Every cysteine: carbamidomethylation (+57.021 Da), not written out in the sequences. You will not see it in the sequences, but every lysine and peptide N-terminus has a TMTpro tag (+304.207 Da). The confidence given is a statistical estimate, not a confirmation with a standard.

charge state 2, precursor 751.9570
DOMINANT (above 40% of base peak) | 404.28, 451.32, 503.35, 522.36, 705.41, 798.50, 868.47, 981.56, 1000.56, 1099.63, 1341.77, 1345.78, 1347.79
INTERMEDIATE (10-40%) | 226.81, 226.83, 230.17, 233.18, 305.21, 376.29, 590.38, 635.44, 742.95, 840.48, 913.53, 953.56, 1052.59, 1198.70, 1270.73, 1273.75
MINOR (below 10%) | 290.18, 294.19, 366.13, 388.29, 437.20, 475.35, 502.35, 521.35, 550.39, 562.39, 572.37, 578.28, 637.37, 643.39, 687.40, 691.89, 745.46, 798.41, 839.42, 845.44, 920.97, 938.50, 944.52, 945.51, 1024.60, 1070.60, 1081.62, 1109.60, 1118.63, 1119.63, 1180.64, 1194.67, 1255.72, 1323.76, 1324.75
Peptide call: VVSDYLAK
Posterior probability: 99%
Modifications: only the fixed ones
Elemental formula: C57[13C]14H117N11[15N]4O19
Theoretical neutral mass: 1501.9001 Da
Explained intensity: 67%
Bond coverage: 7 of 7
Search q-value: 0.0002
Measured neutral mass: 1501.899 Da
Fragment ions: 305.21 -> cleaved tag, 366.13 -> internal SDY, 376.29 -> a1, 404.28 -> b1, 451.32 -> y1, 475.35 -> a2, 503.35 -> b2, 522.36 -> y2, 562.39 -> a3, 572.37 -> b3-H2O, 590.38 -> b3, 635.44 -> y3, 687.40 -> b4-H2O, 705.41 -> b4, 742.95 -> precursor-H2O 2+, 798.50 -> y4, 840.48 -> a5, 868.47 -> b5, 913.53 -> y5, 953.56 -> a6, 981.56 -> b6, 1000.56 -> y6, 1024.60 -> a7, 1052.59 -> b7, 1081.62 -> y7-H2O, 1099.63 -> y7

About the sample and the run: Digestion was done with trypsin. The instrument was Orbitrap Fusion Lumos.